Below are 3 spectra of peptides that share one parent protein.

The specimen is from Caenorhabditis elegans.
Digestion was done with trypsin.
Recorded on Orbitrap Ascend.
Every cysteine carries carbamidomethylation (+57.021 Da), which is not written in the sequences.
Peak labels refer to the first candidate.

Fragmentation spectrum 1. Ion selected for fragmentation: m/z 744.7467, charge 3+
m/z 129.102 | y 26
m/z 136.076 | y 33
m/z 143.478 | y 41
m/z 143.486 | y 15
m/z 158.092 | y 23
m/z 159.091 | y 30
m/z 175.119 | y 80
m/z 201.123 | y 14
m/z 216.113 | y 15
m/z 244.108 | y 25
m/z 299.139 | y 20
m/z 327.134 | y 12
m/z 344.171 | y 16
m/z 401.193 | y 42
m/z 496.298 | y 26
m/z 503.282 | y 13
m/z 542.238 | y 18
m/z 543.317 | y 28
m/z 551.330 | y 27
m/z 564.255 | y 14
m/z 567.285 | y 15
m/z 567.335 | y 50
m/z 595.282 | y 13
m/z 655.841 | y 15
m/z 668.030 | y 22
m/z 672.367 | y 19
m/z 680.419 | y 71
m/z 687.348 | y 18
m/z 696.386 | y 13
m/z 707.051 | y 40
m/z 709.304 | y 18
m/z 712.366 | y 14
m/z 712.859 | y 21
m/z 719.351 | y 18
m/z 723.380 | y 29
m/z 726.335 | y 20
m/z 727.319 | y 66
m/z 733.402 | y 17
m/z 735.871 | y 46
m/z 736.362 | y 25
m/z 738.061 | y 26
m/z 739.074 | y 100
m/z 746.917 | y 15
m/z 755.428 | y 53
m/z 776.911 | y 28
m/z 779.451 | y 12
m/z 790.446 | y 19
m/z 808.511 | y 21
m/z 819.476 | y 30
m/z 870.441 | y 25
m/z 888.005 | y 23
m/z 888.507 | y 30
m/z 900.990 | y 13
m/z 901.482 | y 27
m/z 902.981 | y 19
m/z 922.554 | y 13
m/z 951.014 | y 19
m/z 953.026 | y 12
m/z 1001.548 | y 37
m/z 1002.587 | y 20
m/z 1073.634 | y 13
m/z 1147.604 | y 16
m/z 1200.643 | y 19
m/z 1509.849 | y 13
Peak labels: y1 +R = 175.12, y4 +HAL = 496.30, y5 +A = 567.34, y6 +L = 680.42, y7 +K = 808.51, y8 +N = 922.55, y9²⁺ +Y = 543.32, y10 +D = 1200.64, y13 +PLV = 1509.85, y13²⁺ = 755.43, y14²⁺ +K = 819.48, y15²⁺ +H = 888.01, y18³⁺ +SQE = 707.05, b2 +LS = 201.12, b5 +QEH = 595.28, b6 +K = 723.38, b10 = 1147.60, b11²⁺ +Y = 655.84, b12²⁺ +N = 712.86, b13²⁺ +K = 776.91, y1-NH3 = 158.09, y13-NH3²⁺ = 746.92, a5 = 567.29, parent-NH3³⁺ = 739.07, imm Y = 136.08, y15²⁺+i = 888.51
Peptide call: LSQEHKPLVDYNKLAHALR [very strong]

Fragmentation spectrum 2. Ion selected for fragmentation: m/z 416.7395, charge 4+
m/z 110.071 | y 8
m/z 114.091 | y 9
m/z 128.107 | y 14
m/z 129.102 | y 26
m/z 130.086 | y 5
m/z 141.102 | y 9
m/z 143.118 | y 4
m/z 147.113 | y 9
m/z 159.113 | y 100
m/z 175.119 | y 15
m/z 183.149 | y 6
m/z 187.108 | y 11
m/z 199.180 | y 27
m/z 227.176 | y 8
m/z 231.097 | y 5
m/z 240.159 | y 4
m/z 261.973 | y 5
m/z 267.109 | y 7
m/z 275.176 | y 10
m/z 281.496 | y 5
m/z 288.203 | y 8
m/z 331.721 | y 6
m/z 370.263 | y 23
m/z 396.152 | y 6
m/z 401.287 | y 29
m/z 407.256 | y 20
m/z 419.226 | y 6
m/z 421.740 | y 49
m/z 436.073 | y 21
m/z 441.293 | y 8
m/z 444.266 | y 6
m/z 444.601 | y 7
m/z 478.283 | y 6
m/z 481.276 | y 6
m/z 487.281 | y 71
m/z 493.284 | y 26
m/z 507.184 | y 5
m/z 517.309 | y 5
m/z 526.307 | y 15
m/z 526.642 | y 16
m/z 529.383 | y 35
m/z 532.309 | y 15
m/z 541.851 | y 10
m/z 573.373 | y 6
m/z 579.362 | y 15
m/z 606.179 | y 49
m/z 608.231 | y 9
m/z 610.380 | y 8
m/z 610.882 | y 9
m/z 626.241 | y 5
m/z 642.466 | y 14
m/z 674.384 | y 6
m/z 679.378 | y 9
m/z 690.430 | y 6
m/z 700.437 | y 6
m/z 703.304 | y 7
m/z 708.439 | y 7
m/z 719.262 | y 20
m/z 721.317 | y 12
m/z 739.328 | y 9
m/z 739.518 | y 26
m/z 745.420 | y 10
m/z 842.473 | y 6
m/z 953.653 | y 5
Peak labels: y1 +R = 175.12, y2 +I = 288.20, y3 +I = 401.29, y4 +K = 529.38, y5 +L = 642.47, y6 +P = 739.52, y6²⁺ = 370.26, y8 +TL = 953.65, y9²⁺ +E = 541.85, y10²⁺ +H = 610.38, y10³⁺ = 407.26, y12³⁺ +EE = 493.28, y13³⁺ +V = 526.31, b2 +SV = 187.11, b13²⁺ = 745.42, a2 = 159.11, int EEH = 396.15, imm H = 110.07, y13³⁺+i = 526.64, y10²⁺+i = 610.88
Peptide call: SVEEHETLPLKIIR [very strong]

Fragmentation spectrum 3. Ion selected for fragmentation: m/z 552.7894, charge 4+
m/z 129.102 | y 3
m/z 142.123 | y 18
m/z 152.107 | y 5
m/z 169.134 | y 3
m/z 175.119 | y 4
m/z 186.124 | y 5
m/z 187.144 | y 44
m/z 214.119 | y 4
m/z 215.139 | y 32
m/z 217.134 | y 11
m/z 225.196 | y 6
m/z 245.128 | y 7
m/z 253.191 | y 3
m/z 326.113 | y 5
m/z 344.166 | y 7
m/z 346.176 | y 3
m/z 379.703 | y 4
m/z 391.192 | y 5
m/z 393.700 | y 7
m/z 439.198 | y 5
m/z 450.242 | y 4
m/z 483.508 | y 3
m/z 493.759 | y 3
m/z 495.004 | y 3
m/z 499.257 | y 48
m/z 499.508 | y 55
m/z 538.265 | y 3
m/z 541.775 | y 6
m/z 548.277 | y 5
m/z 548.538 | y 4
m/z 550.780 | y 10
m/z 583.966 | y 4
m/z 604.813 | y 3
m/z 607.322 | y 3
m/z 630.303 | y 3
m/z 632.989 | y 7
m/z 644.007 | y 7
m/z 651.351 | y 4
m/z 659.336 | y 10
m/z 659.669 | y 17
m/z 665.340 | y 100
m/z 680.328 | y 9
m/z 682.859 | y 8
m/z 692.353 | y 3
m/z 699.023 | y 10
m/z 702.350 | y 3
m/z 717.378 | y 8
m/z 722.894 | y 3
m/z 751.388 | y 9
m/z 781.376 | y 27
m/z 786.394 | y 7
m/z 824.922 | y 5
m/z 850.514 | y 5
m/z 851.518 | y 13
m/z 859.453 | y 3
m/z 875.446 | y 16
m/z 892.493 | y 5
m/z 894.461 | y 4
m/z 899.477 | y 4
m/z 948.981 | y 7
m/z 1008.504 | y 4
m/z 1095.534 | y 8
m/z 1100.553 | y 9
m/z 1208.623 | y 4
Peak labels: y5 = 680.33, y6 +T = 781.38, y6²⁺ = 391.19, y7 +I = 894.46, y8 +N = 1008.50, y9 +S = 1095.53, y9²⁺ = 548.28, y10 +I = 1208.62, y10²⁺ = 604.81, y12²⁺ +GV = 682.86, y13²⁺ +H = 751.39, y14²⁺ +F = 824.92, y15²⁺ +T = 875.45, y15³⁺ = 583.97, y16²⁺ +F = 948.98, y16³⁺ = 632.99, y17³⁺ +P = 665.34, y17⁴⁺ = 499.26, y18³⁺ +T = 699.02, b2 +IT = 215.14, y1-H2O = 129.10, y6-CH4SO = 717.38, a2 = 187.14, parent-NH3⁴⁺ = 548.54, int PF-CO = 217.13, int PF = 245.13, int TPF = 346.18, int PFTFH = 630.30, y17⁴⁺+i = 499.51
Peptide call: ITPFTFHGVISNITEM(ox)KEK [very strong]

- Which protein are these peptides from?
  Zinc finger protein sdc-3 (sdc-3, P34706).